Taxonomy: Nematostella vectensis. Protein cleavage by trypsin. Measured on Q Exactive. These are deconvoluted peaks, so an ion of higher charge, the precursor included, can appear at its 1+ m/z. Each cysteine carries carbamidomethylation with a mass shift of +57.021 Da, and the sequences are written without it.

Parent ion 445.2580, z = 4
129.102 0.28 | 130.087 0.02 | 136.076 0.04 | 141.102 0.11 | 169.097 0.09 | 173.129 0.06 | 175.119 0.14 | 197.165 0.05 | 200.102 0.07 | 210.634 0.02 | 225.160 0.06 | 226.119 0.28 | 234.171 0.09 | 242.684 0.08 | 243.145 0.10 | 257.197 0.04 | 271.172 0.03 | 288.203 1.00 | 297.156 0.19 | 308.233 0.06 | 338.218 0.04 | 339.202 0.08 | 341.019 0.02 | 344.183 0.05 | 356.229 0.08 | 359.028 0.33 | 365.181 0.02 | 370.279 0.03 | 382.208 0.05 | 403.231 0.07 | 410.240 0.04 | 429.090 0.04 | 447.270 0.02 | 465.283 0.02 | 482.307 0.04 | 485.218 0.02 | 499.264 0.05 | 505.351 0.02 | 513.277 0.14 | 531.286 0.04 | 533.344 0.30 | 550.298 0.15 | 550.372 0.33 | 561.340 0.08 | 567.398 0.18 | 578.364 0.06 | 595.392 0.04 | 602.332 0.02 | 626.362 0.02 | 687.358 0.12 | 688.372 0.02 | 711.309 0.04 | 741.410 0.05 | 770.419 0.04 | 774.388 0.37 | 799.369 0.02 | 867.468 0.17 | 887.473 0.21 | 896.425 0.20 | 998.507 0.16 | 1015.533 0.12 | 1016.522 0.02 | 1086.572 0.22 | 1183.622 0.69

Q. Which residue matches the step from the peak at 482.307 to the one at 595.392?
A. A gap of 113.085 fits leucine or isoleucine (L/I), residue mass 113.084.

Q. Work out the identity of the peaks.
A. 175.119 = y1 +R; 288.203 = y2 +L; 403.231 = y3 +D; 550.298 = y4 +F; 687.358 = y5 +H; 344.183 = y5^2; 774.388 = y6 +S; 887.473 = y7 +L; 1015.533 = y8 +Q; 1086.572 = y9 +A; 1183.622 = y10 +P; 257.197 = b2 +KK; 129.102 = b2^2; 482.307 = b4 +PQ; 595.392 = b5 +L; 410.240 = b11^3; 998.507 = y8-17; 499.264 = y8-18^2; 465.283 = b4-17; 578.364 = b5-17; 567.398 = a5; 141.102 = PA-28 internal; 169.097 = PA internal; 200.102 = AQ internal; 226.119 = PQ internal; 297.156 = PAQ internal; 339.202 = PQL internal

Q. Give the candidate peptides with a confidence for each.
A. KKPQLPAQLSHFDLR (prob. 99%)

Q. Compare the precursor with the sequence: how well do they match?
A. The expected m/z is 445.2572, making the error +1.7 ppm.

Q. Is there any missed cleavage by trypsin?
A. 1 in total, after K1.

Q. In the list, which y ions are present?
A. y1, y2, y3, y4, y5, y6, y7, y8, y9 and y10.